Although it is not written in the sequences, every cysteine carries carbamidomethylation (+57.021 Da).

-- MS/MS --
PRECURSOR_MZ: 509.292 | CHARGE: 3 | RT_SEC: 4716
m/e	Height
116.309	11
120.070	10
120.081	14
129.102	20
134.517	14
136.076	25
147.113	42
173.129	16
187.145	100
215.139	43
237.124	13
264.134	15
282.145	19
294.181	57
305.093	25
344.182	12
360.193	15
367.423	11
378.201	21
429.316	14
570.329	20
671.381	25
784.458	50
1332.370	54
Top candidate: TLEPTTVLTYLFK
Confidence in the match: 0.99
Modifications: none
Formula: C73H116N14O21
Intensity explained: 69%
Bond coverage: 7 of 12
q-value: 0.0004
Source protein: arginine--tRNA ligase (SMACR_08028, A0A8S8ZRE2)
Order not fixed by the main ion series: T1-L2, P4-V7, Y10-L11
Fragment ions:
mz,ion
147.11,y1
294.18,y2
570.33,y4
671.38,y5
784.46,y6
215.14,b2
344.18,b3
129.10,y1-H2O
187.15,a2
360.19,int LTY-H2O
378.20,int LTY
120.08,Imm-F
136.08,Imm-Y

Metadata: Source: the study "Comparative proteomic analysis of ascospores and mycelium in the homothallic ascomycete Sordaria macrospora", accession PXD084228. The sample is from Sordaria macrospora. Sample conditions: genotype: wild type; medium: SWG medium. Protein digestion was performed with trypsin. The instrument in this experiment was Q Exactive HF; ions were fragmented by HCD.